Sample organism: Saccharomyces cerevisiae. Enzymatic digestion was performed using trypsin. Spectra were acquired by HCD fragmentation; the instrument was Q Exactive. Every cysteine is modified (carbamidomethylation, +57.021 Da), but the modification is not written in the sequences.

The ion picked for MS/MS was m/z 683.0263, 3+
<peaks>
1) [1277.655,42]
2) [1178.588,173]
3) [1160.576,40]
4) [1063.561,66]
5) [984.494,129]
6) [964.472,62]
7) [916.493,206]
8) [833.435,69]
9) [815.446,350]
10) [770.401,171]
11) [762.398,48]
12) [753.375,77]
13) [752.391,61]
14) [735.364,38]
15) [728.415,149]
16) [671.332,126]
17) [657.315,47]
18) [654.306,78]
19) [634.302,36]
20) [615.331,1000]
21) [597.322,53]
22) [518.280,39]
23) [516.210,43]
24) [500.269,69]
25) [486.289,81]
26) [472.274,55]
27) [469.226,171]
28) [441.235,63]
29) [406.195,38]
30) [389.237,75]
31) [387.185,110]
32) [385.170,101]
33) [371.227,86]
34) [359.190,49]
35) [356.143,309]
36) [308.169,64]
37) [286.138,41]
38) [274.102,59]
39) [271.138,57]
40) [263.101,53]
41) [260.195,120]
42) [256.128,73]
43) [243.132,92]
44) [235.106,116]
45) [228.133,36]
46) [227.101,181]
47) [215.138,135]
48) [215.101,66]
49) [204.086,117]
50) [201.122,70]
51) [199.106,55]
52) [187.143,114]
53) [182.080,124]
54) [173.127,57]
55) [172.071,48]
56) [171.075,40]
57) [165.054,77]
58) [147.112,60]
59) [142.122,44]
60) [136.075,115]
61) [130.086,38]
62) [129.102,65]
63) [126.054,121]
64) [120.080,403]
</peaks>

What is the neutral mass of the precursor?
With 1.00728 as the proton mass, (m/z − 1.00728) × 3 = 2046.057 Da.

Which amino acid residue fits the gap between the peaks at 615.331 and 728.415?
The match is leucine or isoleucine (L/I): gap 113.084, residue mass 113.084.

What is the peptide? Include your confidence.
  ITDGLGNVVDFTSLPEELK: high

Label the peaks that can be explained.
y5 615.331 | immonium F 120.080 | y7 815.446 | internal PEE 356.143 | y8 916.493 | internal PE 227.101 | y10 1178.588 | b8 770.401 | internal LPEE 469.226 | y6 728.415 | b2 215.138 | b10 984.494 | b7 671.332 | y2 260.195 | internal DF-CO 235.106 | a2 187.143 | b4 387.185 | internal EL 243.132 | y3-H2O 371.227 | b7-NH3 654.306 | b8-NH3 753.375 | y3 389.237 | internal SL 201.122 | b5 500.269 | y9 1063.561 | internal VD 215.101 | y1-H2O 129.102 | y5 2+ 308.169 | b8-H2O 752.391 | y1 147.112 | internal TDG 274.102 | internal GNV 271.138 | internal SL-CO 173.127 | internal PE-CO 199.106 | a5 472.274 | y5-H2O 597.322 | internal DF 263.101 | a4 359.190 | internal GN 172.071 | y11 1277.655 | internal DGL 286.138 | y10-H2O 1160.576 | y4 518.280 | y1-NH3 130.086 | internal GLG 228.133

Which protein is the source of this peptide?
Nucleoporin POM152 (POM152, P39685), residues 484 to 502.

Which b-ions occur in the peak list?
b2, b4, b5, b7, b8 and b10.

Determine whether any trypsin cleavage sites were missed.
None were missed.

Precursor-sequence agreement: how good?
The m/z should be 683.0246 in theory, so the error is +2.4 ppm.